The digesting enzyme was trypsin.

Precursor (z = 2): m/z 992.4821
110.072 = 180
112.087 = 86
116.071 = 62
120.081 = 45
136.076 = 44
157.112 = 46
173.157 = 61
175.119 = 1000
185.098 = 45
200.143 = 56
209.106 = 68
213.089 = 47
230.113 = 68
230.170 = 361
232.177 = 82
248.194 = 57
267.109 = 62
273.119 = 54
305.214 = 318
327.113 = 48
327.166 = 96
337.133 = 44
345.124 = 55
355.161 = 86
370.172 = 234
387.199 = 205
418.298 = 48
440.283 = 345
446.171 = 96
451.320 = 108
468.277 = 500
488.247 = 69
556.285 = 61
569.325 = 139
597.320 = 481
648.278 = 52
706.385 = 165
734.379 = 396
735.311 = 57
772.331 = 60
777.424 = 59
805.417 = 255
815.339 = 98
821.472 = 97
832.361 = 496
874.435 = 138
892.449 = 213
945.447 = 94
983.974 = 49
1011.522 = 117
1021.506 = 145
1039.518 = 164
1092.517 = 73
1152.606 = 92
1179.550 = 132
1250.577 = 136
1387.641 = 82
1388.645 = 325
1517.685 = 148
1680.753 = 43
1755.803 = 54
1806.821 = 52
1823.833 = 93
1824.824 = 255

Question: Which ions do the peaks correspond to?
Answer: y(1)+ at 175.12, y(3)+ at 387.20, y(4)+ at 488.25, y(5)+ at 648.28, y(6)+ at 735.31, y(7)+ at 832.36, y(8)+ at 945.45, y(9)+ at 1092.52, y(10)+ at 1179.55, y(11)+ at 1250.58, y(12)+ at 1387.64, b(1)+ at 468.28, b(2)+ at 597.32, b(3)+ at 734.38, b(4)+ at 805.42, b(5)+ at 892.45, b(6)+ at 1039.52, b(7)+ at 1152.61, y(2)-NH3+ at 273.12, y(3)-NH3+ at 370.17, y(7)-NH3+ at 815.34, b(5)-H2O+ at 874.44, b(6)-H2O+ at 1021.51, a(1)+ at 440.28, a(2)+ at 569.33, a(3)+ at 706.39, a(4)+ at 777.42, a(6)+ at 1011.52, precursor-NH3++ at 983.97, internal-PD at 213.09, internal-EH at 267.11, internal-PSC[Carbamidomethyl]-H2O at 327.11, internal-PSC[Carbamidomethyl] at 345.12, internal-PSC[Carbamidomethyl]T at 446.17, Imm-H at 110.07, Imm-R-NH3 at 112.09, Imm-F at 120.08, Imm-Y at 136.08, whole tag at 305.21

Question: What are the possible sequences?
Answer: [TMTpro]-YEHASFIPSC[Carbamidomethyl]TPDR
Probability correct: 99%

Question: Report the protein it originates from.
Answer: Rab9 effector protein with kelch motifs (RABEPK, Q7Z6M1), residues 87 to 100.